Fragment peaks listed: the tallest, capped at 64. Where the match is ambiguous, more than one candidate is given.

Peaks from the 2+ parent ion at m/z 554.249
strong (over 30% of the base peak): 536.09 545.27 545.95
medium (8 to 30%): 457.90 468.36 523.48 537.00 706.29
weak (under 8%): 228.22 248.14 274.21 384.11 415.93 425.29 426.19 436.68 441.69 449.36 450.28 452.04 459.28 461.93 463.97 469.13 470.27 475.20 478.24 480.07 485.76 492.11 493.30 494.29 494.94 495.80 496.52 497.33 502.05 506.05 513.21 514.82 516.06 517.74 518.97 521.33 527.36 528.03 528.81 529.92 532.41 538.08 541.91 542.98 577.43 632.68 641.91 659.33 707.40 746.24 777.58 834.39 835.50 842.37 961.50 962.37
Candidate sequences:
1. DGTGAEQSNTK, firm
Elemental formula: C42H70N14O21
Calculated mass: 1106.4840 Da
Cleavages seen: 5 of 10
Neutral mass: 1106.483 Da
Matched peaks: 274.21 b3, 384.11 b5-H2O, 449.36 y4, 450.28 y4 isotope, 468.36 y9(2+), 513.21 b6-H2O, 545.27 prec-H2O(2+), 577.43 y5, 659.33 b7, 706.29 y6, 707.40 y6 isotope, 834.39 y8, 835.50 y8 isotope, 842.37 b9-H2O

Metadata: Organisms in this study: Bathymodiolus thermophilus and Bathymodiolus azoricus. Experimental condition: material: gill tissue. Proteins were cut into peptides with trypsin. Fragment tolerance: 0.5 m/z.